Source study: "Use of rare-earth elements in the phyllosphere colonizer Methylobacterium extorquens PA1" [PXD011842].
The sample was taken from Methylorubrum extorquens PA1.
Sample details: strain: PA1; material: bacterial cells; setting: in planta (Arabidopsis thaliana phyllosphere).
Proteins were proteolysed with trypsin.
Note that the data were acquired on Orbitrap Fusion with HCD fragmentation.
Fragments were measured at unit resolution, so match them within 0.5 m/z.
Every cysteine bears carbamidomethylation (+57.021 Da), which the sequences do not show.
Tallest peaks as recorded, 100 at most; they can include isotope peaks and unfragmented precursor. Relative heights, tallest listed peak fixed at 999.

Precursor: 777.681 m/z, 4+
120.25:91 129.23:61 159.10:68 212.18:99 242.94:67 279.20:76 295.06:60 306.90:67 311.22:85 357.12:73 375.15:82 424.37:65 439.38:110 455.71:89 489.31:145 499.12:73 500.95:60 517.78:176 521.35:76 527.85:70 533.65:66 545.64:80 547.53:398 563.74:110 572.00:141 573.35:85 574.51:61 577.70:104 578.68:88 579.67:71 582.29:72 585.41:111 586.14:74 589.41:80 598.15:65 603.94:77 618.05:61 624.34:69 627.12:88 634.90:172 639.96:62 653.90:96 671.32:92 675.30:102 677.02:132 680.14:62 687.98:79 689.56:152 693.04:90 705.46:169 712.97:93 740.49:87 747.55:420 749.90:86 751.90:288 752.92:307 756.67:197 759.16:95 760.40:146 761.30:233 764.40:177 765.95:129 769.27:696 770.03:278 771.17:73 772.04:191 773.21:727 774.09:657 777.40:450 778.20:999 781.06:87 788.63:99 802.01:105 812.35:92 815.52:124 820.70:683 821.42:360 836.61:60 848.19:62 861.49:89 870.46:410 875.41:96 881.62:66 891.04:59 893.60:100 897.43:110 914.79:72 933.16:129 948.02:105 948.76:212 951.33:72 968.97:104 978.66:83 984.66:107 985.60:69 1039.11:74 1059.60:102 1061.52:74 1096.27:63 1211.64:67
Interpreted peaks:
489.31,y3 +WRK
675.30,y5 +AD
861.49,y7 +SV
1061.52,y9 +EA
772.04,y14++
820.70,y15++ +P
547.53,y15+++
870.46,y16++ +V
948.02,y18++ +GV
589.41,b5
815.52,b7 +IL
572.00,b10++ +VNN
773.21,precursor-H2O++++
159.10,imm(W)
Potential peptides:
  FGRLDILVNNAGVVPTGPLLEASVADWRK [almost certain, 99%]
Mods: none; Chemical formula: C141H227N39O40; Bonds covered: 11 of 28; Protein's organism: Methylorubrum extorquens; Residues the ladder does not order: F1-D5, V8-N10, G12-V13, T16-L20, E21-A22, S23-V24, A25-D26, W27-K29